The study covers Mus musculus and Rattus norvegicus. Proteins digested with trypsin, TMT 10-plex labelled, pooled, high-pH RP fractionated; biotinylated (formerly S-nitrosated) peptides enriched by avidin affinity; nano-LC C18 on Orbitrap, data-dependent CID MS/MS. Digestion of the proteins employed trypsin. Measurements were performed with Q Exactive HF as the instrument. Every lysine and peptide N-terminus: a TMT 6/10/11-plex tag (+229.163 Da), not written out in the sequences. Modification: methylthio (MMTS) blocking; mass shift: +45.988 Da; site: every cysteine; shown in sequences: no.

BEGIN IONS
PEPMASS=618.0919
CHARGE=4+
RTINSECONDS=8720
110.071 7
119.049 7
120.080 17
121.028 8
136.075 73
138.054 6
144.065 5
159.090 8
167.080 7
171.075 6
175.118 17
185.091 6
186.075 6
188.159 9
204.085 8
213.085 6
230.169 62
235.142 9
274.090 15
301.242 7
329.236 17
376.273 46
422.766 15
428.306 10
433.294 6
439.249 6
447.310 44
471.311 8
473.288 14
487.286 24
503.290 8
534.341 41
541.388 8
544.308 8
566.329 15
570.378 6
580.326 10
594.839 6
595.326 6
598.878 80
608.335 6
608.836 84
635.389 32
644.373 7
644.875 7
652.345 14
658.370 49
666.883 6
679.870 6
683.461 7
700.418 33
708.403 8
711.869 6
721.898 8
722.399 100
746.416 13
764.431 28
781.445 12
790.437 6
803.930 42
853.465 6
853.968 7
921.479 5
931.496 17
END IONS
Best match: GKAEEWGVQYVETSAK (99%)
Formula: C103[13C]12H180N23[15N]3O33
Precursor mass error: -5.5 ppm
Bond coverage: 12 of 15
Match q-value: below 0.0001
Precursor neutral mass: 2468.338 Da
Identified fragments: 376.273 y1; 447.310 y2; 534.341 y3; 635.389 y4; 764.431 y5; 422.766 b4^2; 487.286 b5^2; 580.326 b6^2; 608.836 b7^2; 658.370 b8^2; 722.399 b9^2; 803.930 b10^2; 853.465 b11^2; 746.416 y5-18; 136.075 immonium Y; 159.090 immonium W; 230.169 cleaved tag; 853.968 b11^2+i